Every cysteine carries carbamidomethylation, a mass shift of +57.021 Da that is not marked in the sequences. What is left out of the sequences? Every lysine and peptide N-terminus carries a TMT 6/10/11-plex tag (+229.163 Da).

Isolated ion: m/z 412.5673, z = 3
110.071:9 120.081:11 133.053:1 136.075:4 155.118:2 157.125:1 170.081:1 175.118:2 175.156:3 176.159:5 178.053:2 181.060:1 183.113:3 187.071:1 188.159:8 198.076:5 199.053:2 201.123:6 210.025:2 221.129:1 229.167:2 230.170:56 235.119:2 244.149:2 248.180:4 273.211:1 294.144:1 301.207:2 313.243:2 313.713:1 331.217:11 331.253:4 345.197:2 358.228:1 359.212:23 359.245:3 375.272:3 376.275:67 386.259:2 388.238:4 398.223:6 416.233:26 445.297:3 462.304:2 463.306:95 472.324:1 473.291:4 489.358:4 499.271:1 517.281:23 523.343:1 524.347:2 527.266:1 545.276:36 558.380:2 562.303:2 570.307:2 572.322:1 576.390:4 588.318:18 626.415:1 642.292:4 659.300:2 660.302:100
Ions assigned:
660.302  b4
463.306  y2
376.275  y1
230.170  cleaved tag
545.276  b3
416.233  b2
359.212  b1
517.281  a3
331.217  a1
201.123  internal-LS
398.223  b2-H2O
642.292  b4-H2O
388.238  a2
576.390  y3
445.297  y2-H2O
183.113  internal-LS-H2O
359.245  y1-NH3
558.380  y3-H2O
527.266  b3-H2O
187.071  internal-GE
Candidate sequences: {"EGEDLSK": "99%"}
PTMs: only the fixed ones
Explained intensity: 78%
Bond coverage: 6 of 6
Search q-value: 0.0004
Measured neutral mass: 1234.680 Da
Order not fixed by the main ion series: none

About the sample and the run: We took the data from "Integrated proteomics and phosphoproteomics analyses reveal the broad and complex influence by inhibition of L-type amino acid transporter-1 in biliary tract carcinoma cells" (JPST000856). Species sampled: Homo sapiens. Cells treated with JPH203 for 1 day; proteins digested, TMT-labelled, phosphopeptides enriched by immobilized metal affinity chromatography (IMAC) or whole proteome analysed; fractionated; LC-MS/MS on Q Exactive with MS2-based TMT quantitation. The sample: strain: KKU-213; material: biliary tract cancer cells; extract: whole proteome. Cleavage enzyme: trypsin. The measurements were made on Q Exactive.